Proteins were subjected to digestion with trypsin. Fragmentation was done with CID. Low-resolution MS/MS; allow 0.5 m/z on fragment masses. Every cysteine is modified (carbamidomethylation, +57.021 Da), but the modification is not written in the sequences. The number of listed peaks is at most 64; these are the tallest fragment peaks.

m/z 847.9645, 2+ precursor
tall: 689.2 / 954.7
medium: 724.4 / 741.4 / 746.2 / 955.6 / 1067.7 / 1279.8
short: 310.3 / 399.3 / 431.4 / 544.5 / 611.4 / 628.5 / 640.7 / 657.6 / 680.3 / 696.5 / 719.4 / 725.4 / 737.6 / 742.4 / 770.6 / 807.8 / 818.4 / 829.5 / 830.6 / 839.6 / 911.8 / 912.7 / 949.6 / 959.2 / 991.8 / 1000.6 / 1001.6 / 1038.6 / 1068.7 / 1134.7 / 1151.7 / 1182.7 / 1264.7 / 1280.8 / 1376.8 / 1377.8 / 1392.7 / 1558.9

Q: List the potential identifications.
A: FGNPPDLPSLLLQQR
Conf.: very strong, 99%

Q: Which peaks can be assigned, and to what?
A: 431.4 -> y3+, 544.5 -> y4+, 657.6 -> y5+, 770.6 -> y6+, 954.7 -> y8+, 1067.7 -> y9+, 1279.8 -> y11+, 1376.8 -> y12+, 689.2 -> y12++, 746.2 -> y13++, 628.5 -> b6+, 741.4 -> b7+, 1038.6 -> b10+, 724.4 -> b7-NH3+, 725.4 -> b7-NH3+ isotope, 742.4 -> b7+ isotope, 955.6 -> y8+ isotope, 1068.7 -> y9+ isotope, 1280.8 -> y11+ isotope, 1377.8 -> y12+ isotope

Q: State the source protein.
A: ATP-dependent Clp protease proteolytic subunit (CHLRE_14g619100v5, A0A2K3CXW8), residues 187 to 201.

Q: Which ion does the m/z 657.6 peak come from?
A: At m/z 657.6 the ion is y5+, which denotes the last 5 residues (LLQQR), charge 1+.